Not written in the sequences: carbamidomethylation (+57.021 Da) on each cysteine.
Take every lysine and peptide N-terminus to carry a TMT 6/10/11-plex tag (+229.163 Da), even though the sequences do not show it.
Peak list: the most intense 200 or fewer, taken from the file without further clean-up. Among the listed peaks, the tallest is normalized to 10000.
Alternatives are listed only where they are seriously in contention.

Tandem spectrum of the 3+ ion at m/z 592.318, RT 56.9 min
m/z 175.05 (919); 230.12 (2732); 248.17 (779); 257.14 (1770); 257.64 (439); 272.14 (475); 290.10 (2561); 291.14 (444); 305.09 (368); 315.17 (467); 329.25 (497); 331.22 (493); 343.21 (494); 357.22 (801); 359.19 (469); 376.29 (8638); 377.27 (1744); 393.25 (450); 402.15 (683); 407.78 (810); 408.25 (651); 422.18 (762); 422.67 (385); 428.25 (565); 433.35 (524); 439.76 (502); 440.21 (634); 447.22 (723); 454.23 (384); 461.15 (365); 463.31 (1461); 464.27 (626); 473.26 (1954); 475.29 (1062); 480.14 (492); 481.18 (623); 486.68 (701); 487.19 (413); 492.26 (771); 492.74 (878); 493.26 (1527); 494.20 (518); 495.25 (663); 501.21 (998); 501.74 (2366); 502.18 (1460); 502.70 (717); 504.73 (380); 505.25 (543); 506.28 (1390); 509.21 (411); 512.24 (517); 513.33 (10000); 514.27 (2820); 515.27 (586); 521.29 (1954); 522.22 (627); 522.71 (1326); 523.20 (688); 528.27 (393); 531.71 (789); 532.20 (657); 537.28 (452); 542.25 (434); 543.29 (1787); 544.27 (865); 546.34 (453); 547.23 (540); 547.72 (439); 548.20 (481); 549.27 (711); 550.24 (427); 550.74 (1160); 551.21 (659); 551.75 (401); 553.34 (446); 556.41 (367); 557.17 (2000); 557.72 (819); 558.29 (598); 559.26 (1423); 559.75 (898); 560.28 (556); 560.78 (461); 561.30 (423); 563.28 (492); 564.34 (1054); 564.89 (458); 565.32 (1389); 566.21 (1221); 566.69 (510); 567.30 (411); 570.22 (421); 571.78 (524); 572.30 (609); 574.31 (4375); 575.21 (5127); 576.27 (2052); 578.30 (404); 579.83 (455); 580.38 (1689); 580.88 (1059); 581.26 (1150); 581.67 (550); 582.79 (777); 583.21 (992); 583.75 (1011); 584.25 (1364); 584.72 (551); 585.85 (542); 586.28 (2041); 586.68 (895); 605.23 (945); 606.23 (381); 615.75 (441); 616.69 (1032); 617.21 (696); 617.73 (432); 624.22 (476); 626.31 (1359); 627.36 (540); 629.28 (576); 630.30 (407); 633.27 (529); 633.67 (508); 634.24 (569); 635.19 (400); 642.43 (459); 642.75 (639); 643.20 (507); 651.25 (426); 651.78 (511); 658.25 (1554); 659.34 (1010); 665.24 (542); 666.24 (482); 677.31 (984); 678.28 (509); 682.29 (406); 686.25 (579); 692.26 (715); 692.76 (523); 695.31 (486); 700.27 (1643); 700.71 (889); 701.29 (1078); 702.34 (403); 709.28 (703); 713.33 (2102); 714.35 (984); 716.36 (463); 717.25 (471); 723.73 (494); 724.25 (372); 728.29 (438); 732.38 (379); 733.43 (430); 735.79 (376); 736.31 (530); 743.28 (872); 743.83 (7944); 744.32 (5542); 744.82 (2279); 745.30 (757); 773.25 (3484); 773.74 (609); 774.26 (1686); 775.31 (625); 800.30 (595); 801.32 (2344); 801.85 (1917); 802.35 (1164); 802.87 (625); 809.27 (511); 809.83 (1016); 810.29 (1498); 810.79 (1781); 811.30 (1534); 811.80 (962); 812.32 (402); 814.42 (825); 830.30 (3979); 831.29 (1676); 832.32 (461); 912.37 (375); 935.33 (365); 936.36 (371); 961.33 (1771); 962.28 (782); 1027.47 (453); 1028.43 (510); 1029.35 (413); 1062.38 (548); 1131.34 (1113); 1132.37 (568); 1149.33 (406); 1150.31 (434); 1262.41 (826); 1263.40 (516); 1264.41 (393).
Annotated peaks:
- y1+, 376.29
- y2+, 513.33
- y2++, 257.14
- y3+, 626.31
- y4+, 713.33
- y4++, 357.22
- y5+, 814.42
- y5++, 407.78
- y6++, 473.26
- y7++, 501.74
- y8++, 559.26
- y9++, 616.69
- b2+, 428.25
- b3+, 543.29
- b4+, 658.25
- b5+, 773.25
- b6+, 830.30
- b7+, 961.33
- b8+, 1062.38
- b9++, 575.21
- b11++, 700.27
- b8-H2O++, 522.71
- prec-H2O+++, 586.28
- y1+ M+1, 377.27
- y2+ M+1, 514.27
- b3+ M+1, 544.27
- y3+ M+1, 627.36
- y4+ M+1, 714.35
- b6+ M+1, 831.29
- b7+ M+1, 962.28
Candidate: VVDDDGMTSLHK
Assignment confidence: 0.99
Mods: only the fixed ones
Calculated mass: 1773.9337 Da
Taxon: Homo sapiens
Measured neutral mass: 1773.932 Da

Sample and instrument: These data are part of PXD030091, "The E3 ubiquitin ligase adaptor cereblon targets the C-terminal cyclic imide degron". Organisms in this study: Homo sapiens and Bos taurus. Proteins were proteolysed with trypsin. Tandem mass spectra were obtained on Orbitrap Fusion Lumos by means of CID fragmentation. Fragments were measured at unit resolution, so match them within 0.5 m/z.